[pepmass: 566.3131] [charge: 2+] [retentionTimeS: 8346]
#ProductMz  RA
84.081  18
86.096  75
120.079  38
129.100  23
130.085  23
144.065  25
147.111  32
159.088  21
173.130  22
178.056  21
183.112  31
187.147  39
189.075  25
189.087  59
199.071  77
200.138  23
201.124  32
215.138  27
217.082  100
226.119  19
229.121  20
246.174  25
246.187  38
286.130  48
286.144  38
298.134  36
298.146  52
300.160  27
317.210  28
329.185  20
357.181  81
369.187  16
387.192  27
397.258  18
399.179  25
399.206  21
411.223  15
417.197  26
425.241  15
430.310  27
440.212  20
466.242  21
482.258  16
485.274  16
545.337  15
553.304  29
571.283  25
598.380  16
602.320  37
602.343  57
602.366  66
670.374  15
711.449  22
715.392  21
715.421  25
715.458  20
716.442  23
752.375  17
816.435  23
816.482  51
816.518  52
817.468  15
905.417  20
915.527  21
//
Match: DTVTIGDLAVK, probable
Calculated mass: 1130.6183 Da
Error: -5.9 ppm
Intensity explained: 46%
Bonds covered: 9 of 10
Observed mass: 1130.612 Da
Residues the ladder does not order: D1-T2
Explained peaks:
* 147.111 = y1
* 246.187 = y2
* 317.210 = y3
* 430.310 = y4
* 545.337 = y5
* 602.343 = y6
* 715.421 = y7
* 816.482 = y8
* 915.527 = y9
* 217.082 = b2
* 417.197 = b4
* 129.100 = y1-18
* 130.085 = y1-17
* 199.071 = b2-18
* 298.134 = b3-18
* 399.179 = b4-18
* 189.087 = a2
* 286.144 = int(IGD)
* 357.181 = int(GDLA)
* 387.192 = int(TIGD)
* 84.081 = imm(K-17)
* 86.096 = imm(L/I)

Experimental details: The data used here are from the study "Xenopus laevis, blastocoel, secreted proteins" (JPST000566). Origin (species): Xenopus laevis. For digestion, trypsin was used.